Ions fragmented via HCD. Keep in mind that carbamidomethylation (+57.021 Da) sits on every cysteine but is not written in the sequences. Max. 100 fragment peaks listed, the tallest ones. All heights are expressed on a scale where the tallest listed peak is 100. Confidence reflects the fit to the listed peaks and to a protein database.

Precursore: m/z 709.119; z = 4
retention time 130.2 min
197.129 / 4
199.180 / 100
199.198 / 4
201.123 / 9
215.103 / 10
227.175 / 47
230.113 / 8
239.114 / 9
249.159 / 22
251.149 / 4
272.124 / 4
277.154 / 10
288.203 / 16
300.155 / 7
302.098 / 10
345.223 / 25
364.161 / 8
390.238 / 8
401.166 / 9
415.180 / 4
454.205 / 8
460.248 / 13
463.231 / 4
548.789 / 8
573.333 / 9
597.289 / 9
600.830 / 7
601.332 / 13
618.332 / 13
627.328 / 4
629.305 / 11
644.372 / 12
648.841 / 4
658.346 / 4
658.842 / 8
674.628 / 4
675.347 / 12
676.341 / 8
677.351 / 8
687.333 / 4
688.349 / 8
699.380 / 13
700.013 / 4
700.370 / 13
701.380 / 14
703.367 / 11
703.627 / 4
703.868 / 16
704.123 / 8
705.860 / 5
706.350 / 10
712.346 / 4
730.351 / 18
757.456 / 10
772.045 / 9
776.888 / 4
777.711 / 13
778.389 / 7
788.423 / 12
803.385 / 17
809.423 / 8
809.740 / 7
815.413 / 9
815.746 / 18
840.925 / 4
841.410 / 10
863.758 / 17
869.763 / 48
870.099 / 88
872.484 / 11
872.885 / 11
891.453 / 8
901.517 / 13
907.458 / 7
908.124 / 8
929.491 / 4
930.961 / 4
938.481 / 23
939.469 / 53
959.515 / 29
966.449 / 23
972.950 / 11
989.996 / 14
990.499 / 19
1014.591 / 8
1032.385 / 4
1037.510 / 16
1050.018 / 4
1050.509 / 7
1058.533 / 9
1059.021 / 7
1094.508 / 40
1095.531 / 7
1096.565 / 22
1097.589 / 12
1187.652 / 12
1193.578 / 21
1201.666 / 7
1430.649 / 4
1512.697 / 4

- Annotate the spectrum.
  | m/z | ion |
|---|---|
| 345.223 | y3 +VAR |
| 460.248 | y4 +D |
| 573.333 | y5 +L |
| 644.372 | y6 +A |
| 757.456 | y7 +L |
| 872.484 | y8 +D |
| 959.515 | y9 +S |
| 1096.565 | y10 +H |
| 548.789 | y10²⁺ |
| 776.888 | y14²⁺ |
| 841.410 | y15²⁺ +E |
| 939.469 | y17²⁺ +PV |
| 989.996 | y18²⁺ +T |
| 1058.533 | y19²⁺ +H |
| 777.711 | y21³⁺ +SQ |
| 815.413 | y22³⁺ +L |
| 869.763 | y23³⁺ +Y |
| 907.458 | y24³⁺ +I |
| 227.175 | b2 +LI |
| 390.238 | b3 +Y |
| 705.860 | b12²⁺ |
| 1095.531 | b19²⁺ |
| 703.367 | y13-H2O²⁺ |
| 930.961 | y17-NH3²⁺ |
| 1050.018 | y19-NH3²⁺ |
| 701.380 | b6-NH3 |
| 199.180 | a2 |
| 300.155 | int DLA |
| 454.205 | int SQHT |
| 703.868 | y13-H2O²⁺ iso1 |
| 815.746 | y22³⁺ iso1 |
| 870.099 | y23³⁺ iso1 |
| 990.499 | y18²⁺ iso1 |

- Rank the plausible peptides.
  LIYLSQHTPVEEQAQHSDLALDVAR, very strong